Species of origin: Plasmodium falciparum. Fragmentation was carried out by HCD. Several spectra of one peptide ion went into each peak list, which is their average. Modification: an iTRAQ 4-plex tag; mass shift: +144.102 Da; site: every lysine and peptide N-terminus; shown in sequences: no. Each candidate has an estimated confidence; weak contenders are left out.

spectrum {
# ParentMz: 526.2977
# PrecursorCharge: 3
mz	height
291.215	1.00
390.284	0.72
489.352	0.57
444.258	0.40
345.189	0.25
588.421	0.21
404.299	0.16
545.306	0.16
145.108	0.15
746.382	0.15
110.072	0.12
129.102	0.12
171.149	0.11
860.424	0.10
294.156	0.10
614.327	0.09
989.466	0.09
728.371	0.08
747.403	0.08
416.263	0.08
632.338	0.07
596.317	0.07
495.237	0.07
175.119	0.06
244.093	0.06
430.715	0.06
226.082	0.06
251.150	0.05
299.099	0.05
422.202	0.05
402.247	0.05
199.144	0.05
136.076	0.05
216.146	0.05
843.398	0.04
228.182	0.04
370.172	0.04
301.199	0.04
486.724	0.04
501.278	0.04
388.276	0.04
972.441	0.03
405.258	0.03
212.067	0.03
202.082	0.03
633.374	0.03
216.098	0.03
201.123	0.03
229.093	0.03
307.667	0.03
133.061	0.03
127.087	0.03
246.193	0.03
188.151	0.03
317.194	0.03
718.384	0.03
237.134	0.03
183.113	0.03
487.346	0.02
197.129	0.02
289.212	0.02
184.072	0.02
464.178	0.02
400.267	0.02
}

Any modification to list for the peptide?
No modification to report.

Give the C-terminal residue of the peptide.
K = lysine.

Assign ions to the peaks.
[(291.22, "y1 +K"), (390.28, "y2 +V"), (489.35, "y3 +V"), (588.42, "y4 +V"), (216.15, "b1 +A"), (345.19, "b2 +E"), (444.26, "b3 +V"), (545.31, "b4 +T"), (632.34, "b5 +S"), (746.38, "b6 +N"), (860.42, "b7 +N"), (989.47, "b8 +E"), (614.33, "b5-H2O"), (728.37, "b6-H2O"), (843.40, "b7-NH3"), (972.44, "b8-NH3"), (188.15, "a1"), (317.19, "a2"), (718.38, "a6"), (171.15, "internal VV-CO"), (183.11, "internal VT-H2O"), (184.07, "internal SN-H2O"), (199.14, "internal VV"), (201.12, "internal VT"), (202.08, "internal SN"), (216.10, "internal NE-CO"), (226.08, "internal NE-H2O"), (229.09, "internal NN"), (244.09, "internal NE"), (145.11, "intact tag")]

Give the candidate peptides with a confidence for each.
- AEVTSNNEVVVK [secure]